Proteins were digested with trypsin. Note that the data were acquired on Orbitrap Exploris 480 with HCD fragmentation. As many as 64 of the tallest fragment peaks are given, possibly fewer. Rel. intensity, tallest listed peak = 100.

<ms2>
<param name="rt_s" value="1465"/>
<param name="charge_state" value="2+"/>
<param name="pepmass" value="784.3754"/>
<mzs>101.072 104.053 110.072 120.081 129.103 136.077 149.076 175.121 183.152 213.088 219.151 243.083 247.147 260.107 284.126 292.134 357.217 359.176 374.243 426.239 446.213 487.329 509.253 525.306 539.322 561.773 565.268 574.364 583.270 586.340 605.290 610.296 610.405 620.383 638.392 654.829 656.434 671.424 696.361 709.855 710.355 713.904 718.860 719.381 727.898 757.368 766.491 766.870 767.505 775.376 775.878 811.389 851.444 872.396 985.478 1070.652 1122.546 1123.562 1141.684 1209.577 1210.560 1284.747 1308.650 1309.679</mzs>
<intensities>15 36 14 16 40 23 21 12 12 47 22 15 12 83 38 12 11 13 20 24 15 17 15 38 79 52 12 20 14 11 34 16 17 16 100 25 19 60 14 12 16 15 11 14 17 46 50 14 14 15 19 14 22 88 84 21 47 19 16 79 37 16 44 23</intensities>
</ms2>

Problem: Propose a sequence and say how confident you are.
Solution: MQVSHLDFTGYGGR (confidence 99%)

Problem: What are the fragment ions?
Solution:
101.072 imm. Q
104.053 imm. M
110.072 imm. H
120.081 imm. F
136.077 imm. Y
175.121 y1
243.083 b2-NH3
260.107 b2
359.176 b3
446.213 b4
509.253 y5
561.773 y10²⁺
565.268 b5-H2O
583.270 b5
605.290 y11²⁺
610.296 y6
654.829 y12²⁺
696.361 b6
709.855 y13-H2O²⁺
710.355 y13-NH3²⁺
718.860 y13²⁺
757.368 y7
775.376 parent-H2O²⁺
775.878 parent-NH3²⁺
811.389 b7
872.396 y8
985.478 y9
1122.546 y10
1209.577 y11
1308.650 y12

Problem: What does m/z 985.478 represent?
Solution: The ion y9 gives the peak at m/z 985.478; it corresponds to the last 9 residues (LDFTGYGGR), charge 1+.

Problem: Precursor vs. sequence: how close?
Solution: From the calculated m/z, 784.3697, an error of +7.2 ppm follows.

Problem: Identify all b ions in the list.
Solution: b2, b3, b4, b5, b6 and b7.

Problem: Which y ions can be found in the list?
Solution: y1, y5, y6, y7, y8, y9, y10, y11, y12 and y13.